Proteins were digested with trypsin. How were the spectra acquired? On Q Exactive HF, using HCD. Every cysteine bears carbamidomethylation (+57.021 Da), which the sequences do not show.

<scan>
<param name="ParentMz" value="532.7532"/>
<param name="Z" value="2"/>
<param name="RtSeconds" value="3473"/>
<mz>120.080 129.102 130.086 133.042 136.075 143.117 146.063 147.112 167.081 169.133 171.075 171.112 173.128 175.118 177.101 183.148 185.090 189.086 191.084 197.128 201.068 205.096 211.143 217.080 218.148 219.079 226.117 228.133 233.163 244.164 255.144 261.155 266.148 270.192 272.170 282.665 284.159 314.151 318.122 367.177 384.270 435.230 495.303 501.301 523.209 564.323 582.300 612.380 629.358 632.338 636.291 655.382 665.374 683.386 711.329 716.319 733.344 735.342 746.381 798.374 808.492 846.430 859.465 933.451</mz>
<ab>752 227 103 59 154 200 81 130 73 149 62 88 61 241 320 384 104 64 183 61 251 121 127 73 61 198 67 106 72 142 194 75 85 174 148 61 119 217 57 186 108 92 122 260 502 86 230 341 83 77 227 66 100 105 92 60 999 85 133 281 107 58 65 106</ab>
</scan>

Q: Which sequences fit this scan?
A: MSLPIGMCR
Reliability: high, 99%
Next best: -

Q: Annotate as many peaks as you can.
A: y1 175.118 | y4 523.209 | y5 636.291 | y6 733.344 | y6²⁺ 367.177 | y7 846.430 | y8 933.451 | b2 219.079 | y2-NH3 318.122 | y6-NH3 716.319 | b2-H2O 201.068 | b3-H2O 314.151 | a2 191.084 | immonium C(cam) 133.042
Further peaks fit a co-eluting peptide: GFINMPSVAK/2 at m/z 532.28, with y1 147.112 | b2 205.096 | y2 218.148 | y5 501.301 | y6 632.338 | y7 746.381 | y8 859.465